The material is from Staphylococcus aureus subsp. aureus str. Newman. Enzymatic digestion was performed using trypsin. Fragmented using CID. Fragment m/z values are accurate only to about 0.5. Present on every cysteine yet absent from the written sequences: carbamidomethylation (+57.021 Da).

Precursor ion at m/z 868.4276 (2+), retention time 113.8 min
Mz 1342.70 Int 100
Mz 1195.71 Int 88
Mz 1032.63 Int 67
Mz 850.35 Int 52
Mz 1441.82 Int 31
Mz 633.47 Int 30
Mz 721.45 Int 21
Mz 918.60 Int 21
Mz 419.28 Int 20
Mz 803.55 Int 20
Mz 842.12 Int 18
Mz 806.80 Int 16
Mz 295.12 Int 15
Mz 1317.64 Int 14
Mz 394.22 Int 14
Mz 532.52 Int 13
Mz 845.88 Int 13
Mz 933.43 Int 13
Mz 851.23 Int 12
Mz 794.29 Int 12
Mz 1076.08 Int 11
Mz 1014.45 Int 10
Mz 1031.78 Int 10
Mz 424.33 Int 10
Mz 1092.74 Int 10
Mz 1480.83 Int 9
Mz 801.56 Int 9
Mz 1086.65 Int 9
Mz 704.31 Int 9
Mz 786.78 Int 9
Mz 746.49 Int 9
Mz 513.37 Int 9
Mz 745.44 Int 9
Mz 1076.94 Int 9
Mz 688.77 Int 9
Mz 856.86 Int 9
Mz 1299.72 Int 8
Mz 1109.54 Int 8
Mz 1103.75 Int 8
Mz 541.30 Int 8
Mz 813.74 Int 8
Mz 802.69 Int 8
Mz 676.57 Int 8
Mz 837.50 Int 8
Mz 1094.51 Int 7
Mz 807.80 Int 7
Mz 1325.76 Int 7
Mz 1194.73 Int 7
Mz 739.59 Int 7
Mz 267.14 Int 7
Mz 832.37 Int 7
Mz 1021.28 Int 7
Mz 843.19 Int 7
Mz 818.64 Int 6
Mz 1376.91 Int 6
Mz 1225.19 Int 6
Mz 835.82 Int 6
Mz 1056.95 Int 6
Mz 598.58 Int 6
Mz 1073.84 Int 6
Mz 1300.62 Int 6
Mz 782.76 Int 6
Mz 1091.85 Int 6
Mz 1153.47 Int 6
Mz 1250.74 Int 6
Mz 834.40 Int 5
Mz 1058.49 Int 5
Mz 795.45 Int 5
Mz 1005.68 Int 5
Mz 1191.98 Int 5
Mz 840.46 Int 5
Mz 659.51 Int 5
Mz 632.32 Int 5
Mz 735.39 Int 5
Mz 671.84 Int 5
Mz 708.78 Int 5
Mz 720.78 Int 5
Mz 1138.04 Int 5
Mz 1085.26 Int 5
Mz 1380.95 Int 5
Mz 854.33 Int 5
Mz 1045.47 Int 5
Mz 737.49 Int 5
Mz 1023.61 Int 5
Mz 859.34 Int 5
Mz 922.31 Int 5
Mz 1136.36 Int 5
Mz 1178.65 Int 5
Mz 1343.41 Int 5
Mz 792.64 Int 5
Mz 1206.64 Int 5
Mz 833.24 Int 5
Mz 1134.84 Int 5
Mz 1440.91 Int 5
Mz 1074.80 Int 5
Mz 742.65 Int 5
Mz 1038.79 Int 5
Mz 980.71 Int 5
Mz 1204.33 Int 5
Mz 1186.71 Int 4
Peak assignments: 1342.70 is y11 | 1195.71 is y10 | 1032.63 is y9 | 1441.82 is y12 | 633.47 is y5 | 721.45 is y12^2+ | 918.60 is y8 | 419.28 is y3 | 803.55 is y7 | 295.12 is b2 | 1317.64 is b11 | 394.22 is b3 | 532.52 is y4 | 933.43 is b7 | 1480.83 is b12 | 704.31 is b5 | 746.49 is y6 | 513.37 is a4 | 1299.72 is b11-18 | 541.30 is b4 | 1325.76 is y11-17 | 267.14 is a2 | 1178.65 is y10-17
Candidate: YMVFYNDGLTLYTK[Label:13C(6)15N(2)]
Assignment confidence: confident
Error: -0.7 ppm
Share of listed intensity explained: 48%
Cleavages seen: 11 of 13
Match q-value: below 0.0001
From protein: Pyridoxamine 5'-phosphate oxidase N-terminal domain-containing protein (NWMN_2282, A0A0H3KET0)
Organism: Staphylococcus aureus
Neutral mass: 1734.841 Da